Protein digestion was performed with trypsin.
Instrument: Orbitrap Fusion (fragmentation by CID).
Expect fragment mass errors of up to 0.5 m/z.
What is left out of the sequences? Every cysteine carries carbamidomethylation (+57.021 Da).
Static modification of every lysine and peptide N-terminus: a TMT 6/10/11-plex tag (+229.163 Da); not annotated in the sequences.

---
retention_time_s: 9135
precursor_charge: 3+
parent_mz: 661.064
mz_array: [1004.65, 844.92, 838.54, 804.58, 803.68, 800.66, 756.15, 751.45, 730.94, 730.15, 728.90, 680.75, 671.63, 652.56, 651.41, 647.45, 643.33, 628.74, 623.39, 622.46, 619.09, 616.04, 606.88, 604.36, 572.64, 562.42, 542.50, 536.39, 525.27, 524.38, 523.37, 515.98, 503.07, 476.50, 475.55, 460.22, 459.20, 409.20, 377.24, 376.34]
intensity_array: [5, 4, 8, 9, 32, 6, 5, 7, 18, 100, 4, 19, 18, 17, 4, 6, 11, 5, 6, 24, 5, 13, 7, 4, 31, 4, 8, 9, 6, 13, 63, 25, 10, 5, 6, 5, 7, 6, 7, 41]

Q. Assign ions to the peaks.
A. y1 +K 376.34, y2 +F 523.37, y3 +V 622.46, y4 +E 751.45, y5 +S 838.54, b7++ 515.98, b8++ +I 572.64, b9++ +S 616.04, b11++ +EV 730.15, b12++ +F 803.68, b9-H2O++ 606.88, b10-H2O++ 671.63, a4 647.45, b10++ or y10-H2O++ 680.75, y1 isotope 377.24, y2 isotope 524.38, y3 isotope 623.39

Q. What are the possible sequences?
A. NIFAELIISEVFK
Probability correct: 99%

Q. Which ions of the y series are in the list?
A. y1, y2, y3, y4 and y5.

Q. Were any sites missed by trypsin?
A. Zero.